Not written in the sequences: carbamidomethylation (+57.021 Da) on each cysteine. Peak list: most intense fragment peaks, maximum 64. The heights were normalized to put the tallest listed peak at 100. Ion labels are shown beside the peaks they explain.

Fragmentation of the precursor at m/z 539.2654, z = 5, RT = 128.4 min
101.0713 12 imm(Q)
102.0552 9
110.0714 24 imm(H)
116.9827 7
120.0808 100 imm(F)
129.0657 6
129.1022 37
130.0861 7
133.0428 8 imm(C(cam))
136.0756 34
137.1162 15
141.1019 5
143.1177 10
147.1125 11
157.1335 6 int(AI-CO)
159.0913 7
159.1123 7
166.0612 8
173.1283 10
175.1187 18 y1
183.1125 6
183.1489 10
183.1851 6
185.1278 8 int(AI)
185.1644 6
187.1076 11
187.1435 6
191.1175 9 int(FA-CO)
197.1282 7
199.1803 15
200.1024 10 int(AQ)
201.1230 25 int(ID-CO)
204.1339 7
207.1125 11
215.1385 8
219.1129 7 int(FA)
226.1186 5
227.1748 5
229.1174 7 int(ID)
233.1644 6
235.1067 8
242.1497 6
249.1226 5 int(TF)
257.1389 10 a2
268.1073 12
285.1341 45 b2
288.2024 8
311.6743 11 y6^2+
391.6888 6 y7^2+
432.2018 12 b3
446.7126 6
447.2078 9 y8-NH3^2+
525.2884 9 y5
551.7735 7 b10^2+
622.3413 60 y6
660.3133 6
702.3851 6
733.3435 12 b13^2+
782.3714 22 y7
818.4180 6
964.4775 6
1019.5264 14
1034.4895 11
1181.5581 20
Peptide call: FHFAIDRGGTFTDVFAQCPGGHVR
Reliability: strong
Mods: only the fixed ones; Formula: C121H174N36O33S; Monoisotopic mass: 2691.2765 Da; Mass error: +5.2 ppm; Protein: 5-oxoprolinase (OPLAH, O14841); Precursor neutral mass: 2691.291 Da

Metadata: The sample was obtained from Homo sapiens. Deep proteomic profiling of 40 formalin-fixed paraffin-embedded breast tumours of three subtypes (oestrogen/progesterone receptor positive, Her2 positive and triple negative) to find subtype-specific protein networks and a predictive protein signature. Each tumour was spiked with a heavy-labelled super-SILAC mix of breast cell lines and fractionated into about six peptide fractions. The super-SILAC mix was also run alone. Recorded for this sample: material: breast tumour tissue (FFPE) spiked with super-SILAC mix. Digested with trypsin. MS/MS fragmentation: HCD.